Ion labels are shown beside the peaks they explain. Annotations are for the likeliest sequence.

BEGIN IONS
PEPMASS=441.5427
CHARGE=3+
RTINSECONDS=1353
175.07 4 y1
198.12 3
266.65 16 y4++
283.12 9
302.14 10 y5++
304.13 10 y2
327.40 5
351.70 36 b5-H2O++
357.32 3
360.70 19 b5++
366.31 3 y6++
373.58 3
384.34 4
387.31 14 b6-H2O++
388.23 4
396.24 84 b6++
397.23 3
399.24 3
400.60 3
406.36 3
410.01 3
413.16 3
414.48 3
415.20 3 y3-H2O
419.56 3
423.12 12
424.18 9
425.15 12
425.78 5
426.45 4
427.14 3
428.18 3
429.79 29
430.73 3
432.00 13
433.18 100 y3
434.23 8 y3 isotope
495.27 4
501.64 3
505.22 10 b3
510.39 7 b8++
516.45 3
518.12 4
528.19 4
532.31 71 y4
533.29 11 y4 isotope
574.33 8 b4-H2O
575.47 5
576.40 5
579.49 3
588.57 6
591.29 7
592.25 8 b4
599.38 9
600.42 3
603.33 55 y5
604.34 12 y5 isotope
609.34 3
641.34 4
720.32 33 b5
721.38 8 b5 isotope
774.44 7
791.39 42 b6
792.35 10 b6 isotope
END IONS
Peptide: H(+57.02)FYSQAVEER
Estimated confidence: low, 40%
Could also be: (+57.02)-HFYSQAVEER - very low, 30%
The site of the modification is ambiguous.
Neutral mass: 1321.606 Da

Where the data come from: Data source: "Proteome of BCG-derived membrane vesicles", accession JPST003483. The sample material stems from Mycobacterium tuberculosis variant bovis BCG. Experimental condition: strain: BCG; material: membrane vesicles; extract: SDS-PAGE in-gel tryptic digest. Proteins were cut into peptides with trypsin. Instrument = LTQ Orbitrap Velos Pro. MS2 resolution: low (0.5 m/z tolerance).